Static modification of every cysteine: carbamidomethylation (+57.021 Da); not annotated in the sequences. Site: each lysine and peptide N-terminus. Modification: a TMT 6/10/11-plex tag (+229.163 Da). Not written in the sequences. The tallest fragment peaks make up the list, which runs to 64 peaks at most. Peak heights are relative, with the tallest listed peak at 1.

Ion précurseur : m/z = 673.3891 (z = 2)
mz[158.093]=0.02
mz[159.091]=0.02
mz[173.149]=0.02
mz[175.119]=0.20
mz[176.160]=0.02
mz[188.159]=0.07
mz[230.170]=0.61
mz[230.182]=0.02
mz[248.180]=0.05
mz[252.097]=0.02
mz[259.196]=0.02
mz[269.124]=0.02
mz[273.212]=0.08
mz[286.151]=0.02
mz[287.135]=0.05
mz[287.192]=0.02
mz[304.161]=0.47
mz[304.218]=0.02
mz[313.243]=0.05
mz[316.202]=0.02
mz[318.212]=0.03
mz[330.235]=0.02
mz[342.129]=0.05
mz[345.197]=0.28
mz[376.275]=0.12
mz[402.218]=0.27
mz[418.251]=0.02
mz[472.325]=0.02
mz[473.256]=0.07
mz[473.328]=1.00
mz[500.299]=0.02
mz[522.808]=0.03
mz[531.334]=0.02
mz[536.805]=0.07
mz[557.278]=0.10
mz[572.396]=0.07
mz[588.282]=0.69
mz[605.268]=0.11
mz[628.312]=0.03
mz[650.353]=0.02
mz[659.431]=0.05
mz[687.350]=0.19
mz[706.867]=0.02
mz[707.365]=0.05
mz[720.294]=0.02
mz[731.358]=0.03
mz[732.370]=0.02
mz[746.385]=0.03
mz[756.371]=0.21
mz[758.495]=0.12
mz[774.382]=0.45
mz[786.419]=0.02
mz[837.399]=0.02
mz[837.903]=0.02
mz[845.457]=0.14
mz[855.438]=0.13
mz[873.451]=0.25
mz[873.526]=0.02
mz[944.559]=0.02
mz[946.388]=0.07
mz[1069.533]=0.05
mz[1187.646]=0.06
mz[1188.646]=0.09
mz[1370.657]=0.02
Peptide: GDADVSVPK [99%]
PTMs: only the fixed ones | Formula: C53[13C]8H102N12[15N]2O19 | Monoisotopic mass: 1344.7655 Da | Share of listed intensity explained: 65% | Protein match: Neuroblast differentiation-associated protein AHNAK (AHNAK, Q09666) | Species: Homo sapiens | Precursor neutral mass: 1344.764 Da
Peak assignments: 230.170 is tag ion, 259.196 is a1, 287.192 is b1, 376.275 is y1, 402.218 is b2, 473.256 is b3, 473.328 is y2, 572.396 is y3, 588.282 is b4, 659.431 is y4, 687.350 is b5, 746.385 is a6, 756.371 is b6-H2O, 758.495 is y5, 774.382 is b6, 845.457 is a7, 855.438 is b7-H2O, 873.451 is b7, 873.526 is y6, 944.559 is y7
Likely also present: DPDASKPEDWDER/3 at m/z 673.33, with 175.119 is y1, 304.161 is y2, 557.278 is b3, 605.268 is y4, 628.312 is b4, 720.294 is y5, 946.388 is y7

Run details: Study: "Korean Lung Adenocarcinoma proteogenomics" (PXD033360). The specimen is from Homo sapiens. Recorded for this sample: material: lung tissue; clinical group: never-smoker lung adenocarcinoma without EGFR or ALK alteration; extract: tryptic peptides, high-pH reversed-phase fraction, global proteome; fraction: 2. Proteins were cut into peptides with trypsin. Data were collected with HCD fragmentation on Q Exactive.